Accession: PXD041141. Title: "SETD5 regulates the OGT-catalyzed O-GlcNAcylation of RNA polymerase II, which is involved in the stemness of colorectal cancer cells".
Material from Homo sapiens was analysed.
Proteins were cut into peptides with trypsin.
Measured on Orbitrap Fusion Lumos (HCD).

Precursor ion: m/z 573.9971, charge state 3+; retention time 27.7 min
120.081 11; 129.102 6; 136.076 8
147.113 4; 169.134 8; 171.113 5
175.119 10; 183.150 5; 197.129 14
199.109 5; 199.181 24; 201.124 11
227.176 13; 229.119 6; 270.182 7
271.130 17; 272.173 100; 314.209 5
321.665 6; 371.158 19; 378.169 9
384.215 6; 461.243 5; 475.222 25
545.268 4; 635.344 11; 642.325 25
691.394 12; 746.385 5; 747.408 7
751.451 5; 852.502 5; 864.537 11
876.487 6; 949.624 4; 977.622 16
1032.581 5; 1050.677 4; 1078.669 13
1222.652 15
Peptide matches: {"LLSPRPSLLTPTGDPR": "99%"}
Mods: none; Chemical formula: C76H130N22O23; Backbone bonds with an ion: 9 of 15; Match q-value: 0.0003; Protein: Nuclear receptor corepressor 2 (NCOR2, Q9Y618); Protein's organism: Homo sapiens; Residues whose order the peaks leave open: P4-S7, T12-D14
Fragment annotation:
171.113  internal-TP-CO
175.119  y1
199.109  internal-TP
199.181  a2
201.124  internal-LS
227.176  b2
272.173  y2
314.209  b3
321.665  y6++
371.158  internal-PTGD
545.268  y5
642.325  y6
747.408  y14++
751.451  b7
864.537  b8
949.624  a9
977.622  b9
1050.677  a10
1078.669  b10